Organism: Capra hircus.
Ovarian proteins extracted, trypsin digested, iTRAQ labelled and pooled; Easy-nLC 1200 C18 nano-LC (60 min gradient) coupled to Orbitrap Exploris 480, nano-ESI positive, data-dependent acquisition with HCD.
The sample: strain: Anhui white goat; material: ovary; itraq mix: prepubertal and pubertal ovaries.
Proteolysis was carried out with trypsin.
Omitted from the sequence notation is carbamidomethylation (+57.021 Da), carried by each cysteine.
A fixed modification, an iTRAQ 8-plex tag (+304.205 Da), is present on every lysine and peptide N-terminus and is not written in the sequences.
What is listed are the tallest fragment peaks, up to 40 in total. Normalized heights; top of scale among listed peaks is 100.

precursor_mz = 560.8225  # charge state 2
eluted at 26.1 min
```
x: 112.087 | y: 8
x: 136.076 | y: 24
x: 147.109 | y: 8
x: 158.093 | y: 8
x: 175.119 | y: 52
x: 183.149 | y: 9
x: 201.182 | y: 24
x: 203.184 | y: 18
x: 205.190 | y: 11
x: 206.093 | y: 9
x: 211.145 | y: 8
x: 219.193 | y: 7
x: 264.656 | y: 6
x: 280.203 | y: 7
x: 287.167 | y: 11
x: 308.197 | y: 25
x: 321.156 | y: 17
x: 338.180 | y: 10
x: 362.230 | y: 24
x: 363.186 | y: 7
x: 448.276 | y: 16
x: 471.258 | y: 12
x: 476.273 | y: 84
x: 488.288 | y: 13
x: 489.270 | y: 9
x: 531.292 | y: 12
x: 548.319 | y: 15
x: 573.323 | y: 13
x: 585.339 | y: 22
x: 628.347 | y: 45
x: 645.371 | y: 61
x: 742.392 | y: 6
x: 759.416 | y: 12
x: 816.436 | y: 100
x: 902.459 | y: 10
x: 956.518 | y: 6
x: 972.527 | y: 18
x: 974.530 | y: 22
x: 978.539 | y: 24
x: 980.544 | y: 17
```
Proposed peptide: GNPPIYR (0.99)
Error: -3.5 ppm
Intensity explained: 57%
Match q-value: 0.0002
Annotation:
m/z 476.273: b2
m/z 645.371: y5
m/z 175.119: y1
m/z 628.347: y5-NH3
m/z 308.197: internal PPI
m/z 136.076: imm Y
m/z 362.230: b1
m/z 321.156: y2-NH3
m/z 448.276: a2
m/z 548.319: y4
m/z 573.323: b3
m/z 471.258: internal PPIY
m/z 759.416: y6
m/z 531.292: y4-NH3
m/z 338.180: y2
m/z 183.149: internal PI-CO
m/z 211.145: internal PI
m/z 112.087: imm R-NH3
m/z 158.093: y1-NH3
m/z 742.392: y6-NH3